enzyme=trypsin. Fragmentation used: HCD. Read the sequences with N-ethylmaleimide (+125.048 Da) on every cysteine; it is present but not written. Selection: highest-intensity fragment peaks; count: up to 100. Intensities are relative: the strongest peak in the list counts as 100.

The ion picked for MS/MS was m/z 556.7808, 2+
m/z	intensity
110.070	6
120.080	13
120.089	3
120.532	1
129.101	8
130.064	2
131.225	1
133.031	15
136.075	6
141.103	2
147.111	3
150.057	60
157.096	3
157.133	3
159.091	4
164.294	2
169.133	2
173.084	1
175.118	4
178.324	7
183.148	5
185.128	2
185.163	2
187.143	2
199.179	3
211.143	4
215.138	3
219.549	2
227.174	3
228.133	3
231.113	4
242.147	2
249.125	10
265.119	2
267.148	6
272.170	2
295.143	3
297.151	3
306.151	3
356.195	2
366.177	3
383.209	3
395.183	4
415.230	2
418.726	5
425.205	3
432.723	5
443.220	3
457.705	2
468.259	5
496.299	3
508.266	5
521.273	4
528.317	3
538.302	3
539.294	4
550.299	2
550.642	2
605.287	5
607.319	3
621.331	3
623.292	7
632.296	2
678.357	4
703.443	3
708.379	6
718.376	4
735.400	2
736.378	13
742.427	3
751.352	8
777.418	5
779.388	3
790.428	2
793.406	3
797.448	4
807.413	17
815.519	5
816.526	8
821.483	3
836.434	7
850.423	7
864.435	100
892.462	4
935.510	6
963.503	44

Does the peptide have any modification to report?
No, none to report.

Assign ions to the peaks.
150.06 [y1], 249.13 [y2], 306.15 [y3], 605.29 [y6], 718.38 [y7], 395.18 [b3], 508.27 [b4], 623.29 [b5], 736.38 [b6], 807.41 [b7], 864.44 [b8], 432.72 [b8++], 963.50 [b9], 708.38 [a6], 836.43 [a8], 935.51 [a9], 129.10 [internal-GV-CO], 157.10 [internal-GV], 157.13 [internal-IA-CO], 185.13 [internal-IA], 228.13 [internal-AGV], 366.18 [internal-HLD], 110.07 [Imm-H], 159.09 [Imm-W]

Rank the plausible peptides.
WAHLDIAGVM 0.99

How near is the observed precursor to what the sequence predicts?
m/z calculated: 556.7815. Resulting error: -1.3 ppm.

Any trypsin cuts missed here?
There are none.